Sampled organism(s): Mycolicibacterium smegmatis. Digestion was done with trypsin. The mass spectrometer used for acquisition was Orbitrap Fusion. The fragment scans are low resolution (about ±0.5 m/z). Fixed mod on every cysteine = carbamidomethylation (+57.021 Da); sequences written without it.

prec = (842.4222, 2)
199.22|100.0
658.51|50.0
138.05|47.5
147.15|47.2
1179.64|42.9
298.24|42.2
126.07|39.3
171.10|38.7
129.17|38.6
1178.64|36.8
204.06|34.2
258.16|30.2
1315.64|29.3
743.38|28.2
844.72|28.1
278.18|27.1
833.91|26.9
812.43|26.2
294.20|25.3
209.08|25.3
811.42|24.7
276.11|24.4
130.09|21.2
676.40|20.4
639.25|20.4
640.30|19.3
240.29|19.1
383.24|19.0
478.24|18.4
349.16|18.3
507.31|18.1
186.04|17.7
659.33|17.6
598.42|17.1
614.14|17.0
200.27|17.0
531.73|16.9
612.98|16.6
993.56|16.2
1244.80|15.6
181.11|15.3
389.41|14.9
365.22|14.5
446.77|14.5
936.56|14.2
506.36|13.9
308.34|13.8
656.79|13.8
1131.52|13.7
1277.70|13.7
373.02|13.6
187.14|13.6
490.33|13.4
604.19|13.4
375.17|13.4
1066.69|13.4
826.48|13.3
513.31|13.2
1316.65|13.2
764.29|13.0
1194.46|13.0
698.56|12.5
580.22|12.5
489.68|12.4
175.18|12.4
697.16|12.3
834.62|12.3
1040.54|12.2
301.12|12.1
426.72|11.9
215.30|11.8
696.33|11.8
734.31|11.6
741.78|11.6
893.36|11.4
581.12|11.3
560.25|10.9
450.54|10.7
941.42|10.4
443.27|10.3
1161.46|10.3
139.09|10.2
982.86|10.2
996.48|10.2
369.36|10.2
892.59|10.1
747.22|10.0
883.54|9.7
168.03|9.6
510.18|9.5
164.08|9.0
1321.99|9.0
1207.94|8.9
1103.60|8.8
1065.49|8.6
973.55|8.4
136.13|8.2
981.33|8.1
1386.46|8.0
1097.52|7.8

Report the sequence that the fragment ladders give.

Precursor at m/z 842.4222 and 2+, hence neutral mass 1682.830 Da.

y ions read from the C-terminal end; the starting point is water plus a proton (19.018):
y1 147.15: +128.13 = K/Q
y2 276.11: +128.96 = E
y3 389.41: +113.30 = L/I
y4 490.33: +100.92 = T
y? 993.56: +503.23 = an unassigned stretch
y? 1178.64: +185.08 = a mass that would fit A + N, or G + K/Q
y? 1315.64: +137.00 = H
Last y ion to whole peptide (MH+): 368.20 = an unassigned stretch

Starting from a proton (1.007), the b series reads from the N-terminus:
b2 199.22: +198.21 = a mass that would fit P + T, or V + V
b3 298.24: +99.02 = V
b4 369.36: +71.12 = A
b5 506.36: +137.00 = H
b? 936.56: +430.20 = an unassigned stretch
b? 1065.49: +128.93 = E

b 936.56 plus y 993.56 differs from the neutral mass plus two protons by 245.28 = a mass that would fit M + N
b 1065.49 plus y 490.33 differs from the neutral mass plus two protons by 129.02 = E

Result: <gap 198.21>VAH<gap 185.08><gap 245.28>EETLE(K/Q), incomplete where a mass is shown. Leu and Ile weigh the same, so both are written L.

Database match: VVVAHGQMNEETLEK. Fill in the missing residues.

Gap 198.21 -> VV (198.137)
Gap 185.08 -> GQ (185.080)
Gap 245.28 -> MN (245.083)
Its calculated mass is 1682.830 Da, and the precursor gives 1682.830.

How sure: secure
Peak assignments: 129.17 y1-18; 147.15 y1; 171.10 a2; 181.11 b2-18; 199.22 b2; 258.16 y2-18; 276.11 y2; 298.24 b3; 369.36 b4; 389.41 y3; 490.33 y4; 506.36 b5; 658.51 y11^2+; 743.38 y13^2+; 936.56 b9; 993.56 y8; 1065.49 b10; 1178.64 y10; 1277.70 b12-18; 1315.64 y11; 1316.65 y11 isotope